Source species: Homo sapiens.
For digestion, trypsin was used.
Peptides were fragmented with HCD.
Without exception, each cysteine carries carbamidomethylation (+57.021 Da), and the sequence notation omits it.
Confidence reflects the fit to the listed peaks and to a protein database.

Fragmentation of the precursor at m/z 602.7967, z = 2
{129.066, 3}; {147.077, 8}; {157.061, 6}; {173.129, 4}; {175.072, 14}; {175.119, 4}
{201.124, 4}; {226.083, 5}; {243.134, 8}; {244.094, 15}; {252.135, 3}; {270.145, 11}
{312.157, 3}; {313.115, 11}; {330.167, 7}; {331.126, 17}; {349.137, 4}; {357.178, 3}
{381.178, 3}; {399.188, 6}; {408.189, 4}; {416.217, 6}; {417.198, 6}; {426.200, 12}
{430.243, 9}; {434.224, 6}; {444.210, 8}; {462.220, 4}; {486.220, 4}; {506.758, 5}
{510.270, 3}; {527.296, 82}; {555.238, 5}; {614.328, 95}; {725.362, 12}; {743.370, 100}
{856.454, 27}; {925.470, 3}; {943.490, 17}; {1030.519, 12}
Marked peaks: 175.119: y1 +R, 430.243: y4 +PAS, 527.296: y5 +P, 614.328: y6 +S, 743.370: y7 +E, 856.454: y8 +L, 943.490: y9 +S, 1030.519: y10 +S, 175.072: b2 +SS, 349.137: b4 +SS, 462.220: b5 +L, 510.270: y5-NH3, 725.362: y7-H2O, 925.470: y9-H2O, 506.758: y10-H2O^2+, 157.061: b2-H2O, 244.094: b3-H2O, 331.126: b4-H2O, 444.210: b5-H2O, 147.077: a2, 434.224: a5, 173.129: int SL-CO, 201.124: int SL, 243.134: int LE, 312.157: int SLE-H2O, 330.167: int SLE, 417.198: int SSLE
Proposed sequence: SSSSLESPPASR (confident, 99%)
Monoisotopic mass: 1203.5731 Da; Precursor mass error: +4.7 ppm; Intensity explained: 86%; Protein match: Phakinin (BFSP2, Q13515); Precursor neutral mass: 1203.579 Da; Stretches of unproven order: P9-S11